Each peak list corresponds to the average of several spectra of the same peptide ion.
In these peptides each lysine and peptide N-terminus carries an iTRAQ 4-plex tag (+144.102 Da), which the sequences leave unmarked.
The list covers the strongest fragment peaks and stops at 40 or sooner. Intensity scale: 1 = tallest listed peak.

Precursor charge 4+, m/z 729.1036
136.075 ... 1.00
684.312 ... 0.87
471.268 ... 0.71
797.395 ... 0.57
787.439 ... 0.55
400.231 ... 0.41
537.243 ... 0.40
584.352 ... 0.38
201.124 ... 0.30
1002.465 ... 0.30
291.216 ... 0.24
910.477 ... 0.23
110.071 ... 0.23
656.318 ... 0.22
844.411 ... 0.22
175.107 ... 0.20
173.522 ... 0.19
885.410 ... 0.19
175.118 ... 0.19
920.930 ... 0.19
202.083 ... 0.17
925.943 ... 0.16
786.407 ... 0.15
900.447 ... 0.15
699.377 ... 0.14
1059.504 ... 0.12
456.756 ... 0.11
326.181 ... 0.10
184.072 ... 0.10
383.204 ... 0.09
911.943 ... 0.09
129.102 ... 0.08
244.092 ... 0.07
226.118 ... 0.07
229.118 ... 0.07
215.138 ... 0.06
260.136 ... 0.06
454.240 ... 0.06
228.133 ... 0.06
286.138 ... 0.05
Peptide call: DYNFLIYAGSRENYYNSDIAGPAR, 99%
Theoretical neutral mass: 2912.3851 Da
Matched intensity: 79%
Peak identities:
| m/z | ion |
|---|---|
| 175.118 | y1+ |
| 400.231 | y4+ |
| 471.268 | y5+ |
| 584.352 | y6+ |
| 699.377 | y7+ |
| 786.407 | y8+ |
| 900.447 | y9+ |
| 885.410 | y16++ |
| 920.930 | y17++ |
| 1002.465 | y18++ |
| 260.136 | b1+ |
| 537.243 | b3+ |
| 684.312 | b4+ |
| 797.395 | b5+ |
| 910.477 | b6+ |
| 844.411 | b13++ |
| 925.943 | b14++ |
| 326.181 | y3-NH3+ |
| 383.204 | y4-NH3+ |
| 454.240 | y5-NH3+ |
| 656.318 | a4+ |
| 184.072 | int(NS-H2O) |
| 201.124 | int(DI-CO) |
| 202.083 | int(NS) |
| 226.118 | int(AGP) |
| 229.118 | int(DI) |
| 244.092 | int(EN) |
| 136.075 | Y immonium |

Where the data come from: Species of origin: Plasmodium falciparum. Frag. method: HCD.